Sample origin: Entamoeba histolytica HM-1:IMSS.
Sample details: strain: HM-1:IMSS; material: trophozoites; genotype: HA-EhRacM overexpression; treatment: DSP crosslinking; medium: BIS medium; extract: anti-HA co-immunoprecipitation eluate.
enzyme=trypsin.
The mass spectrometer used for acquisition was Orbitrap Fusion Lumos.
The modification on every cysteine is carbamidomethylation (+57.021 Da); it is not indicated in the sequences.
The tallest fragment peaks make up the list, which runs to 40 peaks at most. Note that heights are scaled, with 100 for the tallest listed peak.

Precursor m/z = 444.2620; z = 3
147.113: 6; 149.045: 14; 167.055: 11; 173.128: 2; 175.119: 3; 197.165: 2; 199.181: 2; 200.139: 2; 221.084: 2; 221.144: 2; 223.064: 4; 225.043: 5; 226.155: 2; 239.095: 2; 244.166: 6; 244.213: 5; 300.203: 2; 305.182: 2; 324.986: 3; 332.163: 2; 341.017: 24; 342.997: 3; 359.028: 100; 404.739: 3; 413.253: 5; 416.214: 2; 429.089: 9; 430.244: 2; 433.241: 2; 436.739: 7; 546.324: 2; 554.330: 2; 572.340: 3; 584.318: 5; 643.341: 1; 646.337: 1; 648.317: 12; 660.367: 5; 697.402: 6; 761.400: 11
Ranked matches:
1. KAVVSSVNLQGTK, probability 90%
Modified residues: none
Molecular formula: C57H103N17O19
Calculated monoisotopic mass: 1329.7616 Da
Matched intensity: 11%
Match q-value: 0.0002
Residues whose order the peaks leave open: K1-A2, V3-S6, G11-T12
Identified fragments: y(1) at 147.113; y(3) at 305.182; y(4) at 433.241; y(5) at 546.324; y(6) at 660.367; b(2) at 200.139; b(6) at 572.340; y(4)-NH3 at 416.214; y(6)-NH3 at 643.341; b(6)-H2O at 554.330; b(12)-NH3++ at 584.318
Likely also present: KLAM(ox)WPK/2 at m/z 445.25, with y(2) at 244.166; y(3) at 430.244; b(5) at 646.337; y(5) at 648.317; y(6) at 761.400